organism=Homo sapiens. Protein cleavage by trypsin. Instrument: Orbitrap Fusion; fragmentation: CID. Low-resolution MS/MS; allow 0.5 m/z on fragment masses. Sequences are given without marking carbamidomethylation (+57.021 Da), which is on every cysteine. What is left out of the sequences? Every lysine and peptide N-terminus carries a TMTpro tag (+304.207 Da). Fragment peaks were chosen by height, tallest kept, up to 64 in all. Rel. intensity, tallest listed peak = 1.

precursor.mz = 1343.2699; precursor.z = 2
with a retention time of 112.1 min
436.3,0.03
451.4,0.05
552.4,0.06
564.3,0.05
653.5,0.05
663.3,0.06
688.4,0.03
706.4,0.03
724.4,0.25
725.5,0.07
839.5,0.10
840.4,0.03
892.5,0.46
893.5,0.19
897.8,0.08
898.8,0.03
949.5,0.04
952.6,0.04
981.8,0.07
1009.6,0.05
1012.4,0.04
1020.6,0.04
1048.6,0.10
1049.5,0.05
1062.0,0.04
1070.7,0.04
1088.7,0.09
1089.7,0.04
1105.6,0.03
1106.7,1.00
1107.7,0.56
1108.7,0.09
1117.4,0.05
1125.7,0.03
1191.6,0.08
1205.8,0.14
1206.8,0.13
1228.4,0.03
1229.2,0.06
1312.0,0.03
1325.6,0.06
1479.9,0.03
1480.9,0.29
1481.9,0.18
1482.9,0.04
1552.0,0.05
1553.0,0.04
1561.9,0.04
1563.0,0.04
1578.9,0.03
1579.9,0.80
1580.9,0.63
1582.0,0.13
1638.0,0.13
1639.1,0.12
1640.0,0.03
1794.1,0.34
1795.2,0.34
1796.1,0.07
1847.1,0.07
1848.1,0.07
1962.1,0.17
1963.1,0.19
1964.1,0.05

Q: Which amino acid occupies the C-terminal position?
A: The residue is lysine (K).

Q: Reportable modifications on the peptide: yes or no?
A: No reportable modification.

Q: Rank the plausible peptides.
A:
1. MQVGGDGVKVPGIDATTK (confidence 99%)

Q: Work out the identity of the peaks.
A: b1 at 436.3 | y1 at 451.4 | y2 at 552.4 | b2 at 564.3 | y3 at 653.5 | b3 at 663.3 | y4-H2O at 706.4 | y4 at 724.4 | y4 iso1 at 725.5 | y5 at 839.5 | y5 iso1 at 840.4 | b6 at 892.5 | b6 iso1 at 893.5 | y12++ at 897.8 | b7 at 949.5 | y6 at 952.6 | y7 at 1009.6 | y15++ at 1012.4 | a8 at 1020.6 | b8 at 1048.6 | b8 iso1 at 1049.5 | y8-H2O at 1088.7 | y8 at 1106.7 | y8 iso1 at 1107.7 | y17++ at 1125.7 | y9 at 1205.8 | y9 iso1 at 1206.8 | b9 at 1480.9 | b9 iso1 at 1481.9 | a10 at 1552.0 | b10-H2O at 1561.9 | b10 at 1579.9 | b10 iso1 at 1580.9 | y10 at 1638.0 | y10 iso1 at 1639.1 | y12 at 1794.1 | y12 iso1 at 1795.2 | b13 at 1847.1 | b13 iso1 at 1848.1 | b14 at 1962.1 | b14 iso1 at 1963.1

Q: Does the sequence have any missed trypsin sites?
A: 1 missed: after K9.

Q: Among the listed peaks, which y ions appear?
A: y1, y2, y3, y4, y5, y6, y7, y8, y9, y10, y12, y15 and y17.